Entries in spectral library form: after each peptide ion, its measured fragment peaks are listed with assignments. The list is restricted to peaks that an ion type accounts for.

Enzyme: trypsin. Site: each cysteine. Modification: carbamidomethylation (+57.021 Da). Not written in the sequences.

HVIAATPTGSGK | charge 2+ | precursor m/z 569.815
110.072	739	H immonium
129.102	406	y(1)-H2O
147.113	80	y(1)
185.129	59	internal IA
209.140	999	a(2)
237.134	711	b(2)
291.166	91	y(3)
332.208	244	b(3)-H2O
348.187	82	y(4)
350.219	74	b(3)
421.254	81	b(4)
528.277	127	y(6)-H2O
546.288	685	y(6)
647.337	128	y(7)
718.372	121	y(8)
789.408	231	y(9)
902.496	762	y(10)
1001.568	76	y(11)
Probability correct: 99%

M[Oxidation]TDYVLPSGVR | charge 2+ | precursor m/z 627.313
129.102	395	internal GV-CO
136.075	533	Y immonium
157.097	146	internal GV
158.092	94	y(1)-NH3
175.118	544	y(1)
185.092	110	b(2)-CH4SO
185.164	111	internal VL-CO
213.159	79	internal VL
221.094	131	a(2)
242.113	113	internal PSG
249.090	398	b(2)
346.106	86	b(3)-H2O
364.116	204	b(3)
418.240	80	y(4)
463.180	76	b(4)-CH4SO
498.267	97	y(5)-NH3
499.185	85	a(4)
515.292	999	y(5)
527.178	136	b(4)
727.444	622	y(7)
890.507	501	y(8)
1005.534	487	y(9)
1106.579	99	y(10)
Probability correct: 99%